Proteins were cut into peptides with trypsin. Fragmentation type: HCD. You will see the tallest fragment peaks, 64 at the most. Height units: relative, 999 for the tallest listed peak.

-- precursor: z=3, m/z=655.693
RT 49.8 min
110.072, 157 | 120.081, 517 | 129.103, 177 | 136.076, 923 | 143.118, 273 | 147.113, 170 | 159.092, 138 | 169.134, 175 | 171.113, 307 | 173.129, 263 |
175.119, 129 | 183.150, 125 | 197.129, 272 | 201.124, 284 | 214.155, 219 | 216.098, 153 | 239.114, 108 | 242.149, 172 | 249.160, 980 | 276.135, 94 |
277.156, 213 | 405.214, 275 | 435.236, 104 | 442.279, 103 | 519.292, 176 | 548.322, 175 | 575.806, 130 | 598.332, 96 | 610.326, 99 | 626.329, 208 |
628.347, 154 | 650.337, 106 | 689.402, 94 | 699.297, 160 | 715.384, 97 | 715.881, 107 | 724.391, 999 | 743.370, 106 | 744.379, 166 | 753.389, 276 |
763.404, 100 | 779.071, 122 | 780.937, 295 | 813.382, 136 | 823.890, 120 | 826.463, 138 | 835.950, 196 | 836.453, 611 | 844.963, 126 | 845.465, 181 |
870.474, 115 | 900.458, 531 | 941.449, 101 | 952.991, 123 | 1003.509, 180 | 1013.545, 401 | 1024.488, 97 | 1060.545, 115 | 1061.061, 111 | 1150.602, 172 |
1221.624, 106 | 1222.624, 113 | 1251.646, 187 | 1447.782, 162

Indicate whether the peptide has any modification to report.
No, none to report.

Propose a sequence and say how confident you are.
YIQLPVTHLFSFGLSSR (prob. 0.99)

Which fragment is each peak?
| m/z | ion |
|---|---|
| 175.119 | y(1) |
| 519.292 | y(5) |
| 753.389 | y(7) |
| 900.458 | y(8) |
| 1013.545 | y(9) |
| 1150.602 | y(10) |
| 575.806 | y(10)^2+ |
| 1251.646 | y(11) |
| 626.329 | y(11)^2+ |
| 1447.782 | y(13) |
| 724.391 | y(13)^2+ |
| 780.937 | y(14)^2+ |
| 844.963 | y(15)^2+ |
| 277.156 | b(2) |
| 405.214 | b(3) |
| 715.881 | y(13)-NH3^2+ |
| 835.950 | y(15)-H2O^2+ |
| 836.453 | y(15)-NH3^2+ |
| 715.384 | b(12)-NH3^2+ |
| 249.160 | a(2) |
| 143.118 | GL-CO internal |
| 169.134 | PV-CO internal |
| 171.113 | GL internal |
| 173.129 | VT-CO internal |
| 197.129 | PV internal |
| 201.124 | VT internal |
| 214.155 | IQ-CO internal |
| 239.114 | TH internal |
| 242.149 | IQ internal |
| 435.236 | PVTH internal |
| 548.322 | PVTHL internal |
| 110.072 | imm. H |
| 120.081 | imm. F |
| 136.076 | imm. Y |
| 845.465 | y(15)^2+ isotope |

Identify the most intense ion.
The ion at m/z 724.391 is y(13)^2+, corresponding to the last 13 residues (PVTHLFSFGLSSR), charge 2+.